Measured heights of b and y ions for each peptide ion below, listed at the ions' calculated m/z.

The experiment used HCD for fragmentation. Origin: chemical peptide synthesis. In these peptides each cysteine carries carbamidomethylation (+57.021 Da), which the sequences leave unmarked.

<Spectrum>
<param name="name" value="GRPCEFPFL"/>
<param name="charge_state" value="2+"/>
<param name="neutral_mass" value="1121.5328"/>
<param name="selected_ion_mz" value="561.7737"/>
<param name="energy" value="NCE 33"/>
<mzs>132.102 214.130 279.170 300.632 311.183 374.166 376.223 422.692 471.213 496.226 523.292 600.256 747.324 844.377 991.445</mzs>
<intensities>13 6 16 5 2 20 31 38 3 3 3 49 100 3 24</intensities>
<annotation>"y1" "b2" "y2" "b5++" "b3" "b6++" "y3" "b7++" "b4" "b8++" "y4" "b5" "b6" "b7" "b8"</annotation>
</Spectrum>

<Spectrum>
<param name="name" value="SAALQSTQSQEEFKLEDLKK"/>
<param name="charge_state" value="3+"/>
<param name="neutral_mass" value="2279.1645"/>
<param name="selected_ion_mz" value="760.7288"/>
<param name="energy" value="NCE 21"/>
<mzs>159.076 230.114 343.198 471.256 558.288 747.396 811.425 861.949 905.465 969.494 1026.036 1061.555</mzs>
<intensities>17 50 33 17 8 12 12 25 100 96 25 17</intensities>
<annotation>"b2" "b3" "b4" "b5" "b6" "y12++" "y13++" "y14++" "y15++" "y16++" "y17++" "y18++"</annotation>
</Spectrum>

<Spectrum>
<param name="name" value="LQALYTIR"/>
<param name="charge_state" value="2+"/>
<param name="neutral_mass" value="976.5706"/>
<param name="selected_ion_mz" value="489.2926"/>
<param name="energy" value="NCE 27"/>
<mzs>175.119 242.150 288.203 313.187 389.251 426.271 432.751 552.314 665.398 736.435 864.494</mzs>
<intensities>3 37 2 15 8 1 3 19 19 100 6</intensities>
<annotation>"y1" "b2" "y2" "b3" "y3" "b4" "y7++" "y4" "y5" "y6" "y7"</annotation>
</Spectrum>

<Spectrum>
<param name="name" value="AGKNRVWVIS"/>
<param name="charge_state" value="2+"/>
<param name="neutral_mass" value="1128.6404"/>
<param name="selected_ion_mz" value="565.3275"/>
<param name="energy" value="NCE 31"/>
<mzs>106.050 129.066 219.134 313.690 371.204 406.730 456.264 501.298 504.282 512.806 527.305 529.809 626.373 759.451 812.453 873.494 911.521 1024.605</mzs>
<intensities>3 3 28 2 3 33 100 2 3 47 4 2 12 2 23 8 67 4</intensities>
<annotation>"y1" "b2" "y2" "b6++" "b4" "b7++" "b8++" "y8++" "y4" "b9++" "b5" "y9++" "b6" "y6" "b7" "y7" "b8" "b9"</annotation>
</Spectrum>

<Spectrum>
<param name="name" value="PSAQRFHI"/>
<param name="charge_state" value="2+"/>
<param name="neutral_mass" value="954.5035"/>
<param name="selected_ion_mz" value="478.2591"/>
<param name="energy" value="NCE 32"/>
<mzs>132.102 185.092 256.129 269.161 270.648 344.182 350.698 384.188 386.217 412.712 416.229 429.733 540.289 572.330 687.357 700.389 771.426 824.416 858.458</mzs>
<intensities>4 14 2 13 1 2 2 2 5 29 4 12 8 7 11 15 42 10 100</intensities>
<annotation>"y1" "b2" "b3" "y2" "b5++" "b6++" "y5++" "b4" "y6++" "b7++" "y3" "y7++" "b5" "y4" "b6" "y5" "y6" "b7" "y7"</annotation>
</Spectrum>

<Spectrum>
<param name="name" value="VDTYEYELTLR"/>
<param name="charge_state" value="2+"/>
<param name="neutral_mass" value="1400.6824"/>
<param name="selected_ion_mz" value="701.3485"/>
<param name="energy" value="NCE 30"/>
<mzs>175.119 215.103 288.203 316.150 389.251 479.214 502.335 608.256 631.377 794.441 923.483 1086.547 1187.594 1302.621</mzs>
<intensities>8 33 7 25 17 2 21 3 33 91 100 47 33 22</intensities>
<annotation>"y1" "b2" "y2" "b3" "y3" "b4" "y4" "b5" "y5" "y6" "y7" "y8" "y9" "y10"</annotation>
</Spectrum>